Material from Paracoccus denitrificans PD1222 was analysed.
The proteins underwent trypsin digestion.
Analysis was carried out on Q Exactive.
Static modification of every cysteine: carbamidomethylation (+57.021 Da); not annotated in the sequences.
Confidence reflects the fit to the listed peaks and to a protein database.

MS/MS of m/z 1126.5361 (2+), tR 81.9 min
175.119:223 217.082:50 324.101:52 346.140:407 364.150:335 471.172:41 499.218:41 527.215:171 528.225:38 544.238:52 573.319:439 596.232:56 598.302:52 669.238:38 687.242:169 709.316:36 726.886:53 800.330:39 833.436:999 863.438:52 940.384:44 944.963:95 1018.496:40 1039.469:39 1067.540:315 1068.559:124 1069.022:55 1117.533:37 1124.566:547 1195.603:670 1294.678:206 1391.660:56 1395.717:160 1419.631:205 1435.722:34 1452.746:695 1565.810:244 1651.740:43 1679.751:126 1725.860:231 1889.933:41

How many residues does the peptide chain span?
20 residues.

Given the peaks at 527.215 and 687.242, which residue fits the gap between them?
A difference of 160.027 is observed; it matches cysteine (C) with carbamidomethylation, residue mass 160.031.

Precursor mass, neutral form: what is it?
2251.058 Da, found by subtracting 1.00728 from the m/z and multiplying the difference by 2.

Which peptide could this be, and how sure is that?
DTFYCIGTVAGPHPYPAMVR
How sure: 0.99

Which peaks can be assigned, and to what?
  175.119 y1
  217.082 b2
  324.101 int YC
  346.140 b3-H2O
  364.150 b3
  471.172 int FYC
  499.218 a4
  527.215 b4
  573.319 y5
  598.302 y11++
  669.238 b5-H2O
  687.242 b5
  726.886 y14++
  800.330 b6
  833.436 y7
  863.438 y16++
  940.384 b8-H2O
  944.963 y17++
  1018.496 y18++
  1039.469 b19++
  1067.540 y9
  1069.022 y19++
  1117.533 precursor-H2O++
  1124.566 y10
  1195.603 y11
  1294.678 y12
  1395.717 y13
  1419.631 b13
  1435.722 y14-NH3
  1452.746 y14
  1565.810 y15
  1679.751 b15
  1725.860 y16

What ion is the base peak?
Peak at m/z 833.436, assigned y7: the last 7 residues (PYPAMVR), charge 1+.

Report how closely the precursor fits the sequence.
Theoretical m/z = 1126.5350, thus error = +1.0 ppm.

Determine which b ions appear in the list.
b2, b3, b4, b5, b6, b13, b15 and b19.